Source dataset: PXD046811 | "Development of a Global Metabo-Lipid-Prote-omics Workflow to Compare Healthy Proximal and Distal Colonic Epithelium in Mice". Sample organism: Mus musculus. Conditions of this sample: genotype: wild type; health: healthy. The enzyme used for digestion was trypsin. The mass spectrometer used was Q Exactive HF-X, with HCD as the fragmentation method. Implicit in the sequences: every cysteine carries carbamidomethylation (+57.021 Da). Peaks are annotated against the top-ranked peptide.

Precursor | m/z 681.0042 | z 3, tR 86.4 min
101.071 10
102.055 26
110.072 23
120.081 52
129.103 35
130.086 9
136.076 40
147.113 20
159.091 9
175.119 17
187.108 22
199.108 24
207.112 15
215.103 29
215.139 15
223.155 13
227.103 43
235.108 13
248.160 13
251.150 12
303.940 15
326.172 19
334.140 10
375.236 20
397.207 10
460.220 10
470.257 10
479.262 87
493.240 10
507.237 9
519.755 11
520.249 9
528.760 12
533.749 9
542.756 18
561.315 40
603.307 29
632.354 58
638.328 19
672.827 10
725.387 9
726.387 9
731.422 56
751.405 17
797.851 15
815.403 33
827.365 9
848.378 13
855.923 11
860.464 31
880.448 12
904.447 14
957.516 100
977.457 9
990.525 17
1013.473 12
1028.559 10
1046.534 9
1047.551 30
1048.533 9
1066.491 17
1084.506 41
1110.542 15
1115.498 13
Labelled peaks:
* 102.055 = a1+
* 110.072 = Imm-H
* 120.081 = Imm-F
* 159.091 = Imm-W
* 175.119 = y1+
* 199.108 = internal-PE-CO
* 223.155 = internal-HI-CO
* 227.103 = internal-PE
* 251.150 = internal-HI
* 326.172 = internal-PEV
* 334.140 = internal-DFA
* 375.236 = y3+
* 397.207 = internal-APEV
* 470.257 = y8-H2O++
* 479.262 = y8++
* 507.237 = b8++
* 533.749 = b9-H2O++
* 542.756 = b9++
* 561.315 = y4+
* 632.354 = y5+
* 731.422 = y6+
* 860.464 = y7+
* 957.516 = y8+
* 1013.473 = b8+
* 1028.559 = y9+
* 1066.491 = b9-H2O+
* 1084.506 = b9+
Putative peptide: EKNHIEDFAPEVAWVTR
Assignment confidence: high, 90%
Runners-up: -
Modifications: none | Formula: C92H137N25O28 | Mass error: -7.7 ppm | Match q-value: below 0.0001 | Protein match: Bifunctional glutamate/proline--tRNA ligase (Eprs1, Q8CGC7) | Position in protein: 1090-1106 | Precursor neutral mass: 2039.991 Da